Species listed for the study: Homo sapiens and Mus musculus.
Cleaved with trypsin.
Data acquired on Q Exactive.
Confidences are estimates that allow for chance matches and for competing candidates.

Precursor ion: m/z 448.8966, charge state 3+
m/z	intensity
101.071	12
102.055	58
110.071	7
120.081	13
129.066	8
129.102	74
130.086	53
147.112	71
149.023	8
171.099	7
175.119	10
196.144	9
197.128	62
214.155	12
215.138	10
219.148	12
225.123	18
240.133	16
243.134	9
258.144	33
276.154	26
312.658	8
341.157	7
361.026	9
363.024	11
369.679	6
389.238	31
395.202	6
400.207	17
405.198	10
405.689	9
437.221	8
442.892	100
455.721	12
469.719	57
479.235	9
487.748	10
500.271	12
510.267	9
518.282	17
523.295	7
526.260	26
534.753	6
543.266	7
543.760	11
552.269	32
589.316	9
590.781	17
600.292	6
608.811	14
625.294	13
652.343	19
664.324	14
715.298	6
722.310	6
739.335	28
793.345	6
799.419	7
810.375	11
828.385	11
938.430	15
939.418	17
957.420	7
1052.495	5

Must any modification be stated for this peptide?
No, none to report.

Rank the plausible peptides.
QLERDNAELEK
Match confidence: 0.99

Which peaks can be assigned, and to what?
147.112 = y_1, 276.154 = y_2, 389.238 = y_3, 518.282 = y_4, 589.316 = y_5, 487.748 = y_8 2+, 552.269 = y_9 2+, 608.811 = y_10 2+, 129.102 = y_1-H2O, 130.086 = y_1-NH3, 258.144 = y_2-H2O, 500.271 = y_4-H2O, 479.235 = y_8-NH3 2+, 543.266 = y_9-H2O 2+, 543.760 = y_9-NH3 2+, 600.292 = y_10-NH3 2+, 225.123 = b_2-NH3, 510.267 = b_4-NH3, 625.294 = b_5-NH3, 312.658 = b_5-H2O 2+, 739.335 = b_6-NH3, 369.679 = b_6-H2O 2+, 810.375 = b_7-NH3, 405.198 = b_7-H2O 2+, 405.689 = b_7-NH3 2+, 938.430 = b_8-H2O, 939.418 = b_8-NH3, 469.719 = b_8-H2O 2+, 1052.495 = b_9-NH3, 526.260 = b_9-H2O 2+, 590.781 = b_10-H2O 2+, 101.071 = a_1, 214.155 = a_2, 442.892 = precursor-H2O 3+, 215.138 = internal-LE-CO, 243.134 = internal-LE, 102.055 = Imm-E